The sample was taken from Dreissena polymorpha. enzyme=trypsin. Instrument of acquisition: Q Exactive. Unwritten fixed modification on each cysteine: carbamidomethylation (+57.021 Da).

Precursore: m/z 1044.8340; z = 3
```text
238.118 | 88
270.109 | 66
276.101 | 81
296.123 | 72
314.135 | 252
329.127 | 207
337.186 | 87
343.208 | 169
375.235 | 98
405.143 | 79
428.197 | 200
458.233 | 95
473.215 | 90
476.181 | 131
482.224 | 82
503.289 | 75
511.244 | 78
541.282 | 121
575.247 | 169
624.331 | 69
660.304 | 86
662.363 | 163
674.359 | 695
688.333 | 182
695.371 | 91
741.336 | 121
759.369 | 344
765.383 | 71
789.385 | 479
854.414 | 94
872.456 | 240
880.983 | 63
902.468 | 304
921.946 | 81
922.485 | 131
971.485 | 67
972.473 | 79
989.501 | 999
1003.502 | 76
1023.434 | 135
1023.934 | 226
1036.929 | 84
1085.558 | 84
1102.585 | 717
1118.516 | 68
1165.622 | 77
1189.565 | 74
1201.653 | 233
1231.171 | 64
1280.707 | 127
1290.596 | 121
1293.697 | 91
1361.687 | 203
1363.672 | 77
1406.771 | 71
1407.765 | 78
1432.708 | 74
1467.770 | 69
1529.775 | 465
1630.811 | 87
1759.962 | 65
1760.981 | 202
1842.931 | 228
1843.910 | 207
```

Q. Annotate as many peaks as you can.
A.
375.235	y3 +TVR
503.289	y4 +Q
674.359	y6 +GN
789.385	y7 +D
902.468	y8 +L
989.501	y9 +S
1102.585	y10 +I
1201.653	y11 +V
1361.687	y12 +C
1432.708	y13 +A
1529.775	y14 +P
765.383	y14²⁺
1630.811	y15 +T
921.946	y17²⁺ +PD
972.473	y18²⁺ +T
276.101	b3 +M[+15.9949]GA
405.143	b4 +E
476.181	b5 +A
575.247	b6 +V
688.333	b7 +L
759.369	b8 +A
872.456	b9 +L
1003.502	b10 +M
1118.516	b11 +D
1189.565	b12 +A
1290.596	b13 +T
971.485	y9-H2O
1085.558	y10-NH3
624.331	b7-CH4SO
695.371	b8-CH4SO
296.123	int TPD-H2O
314.135	int TPD
329.127	int PAC
428.197	int PACV
482.224	int PDTPA
541.282	int PACVI

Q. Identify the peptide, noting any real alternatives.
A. M[+15.9949]GAEAVLALMDATPDTPACVISLDGNQTVR (almost certain, 99%)

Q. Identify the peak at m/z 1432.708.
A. The ion y13 gives the peak at m/z 1432.708; it corresponds to the last 13 residues (ACVISLDGNQTVR), charge 1+.

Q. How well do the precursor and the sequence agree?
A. m/z calculated: 1044.8385. Resulting error: -4.3 ppm.

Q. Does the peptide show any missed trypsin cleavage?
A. Count: 0.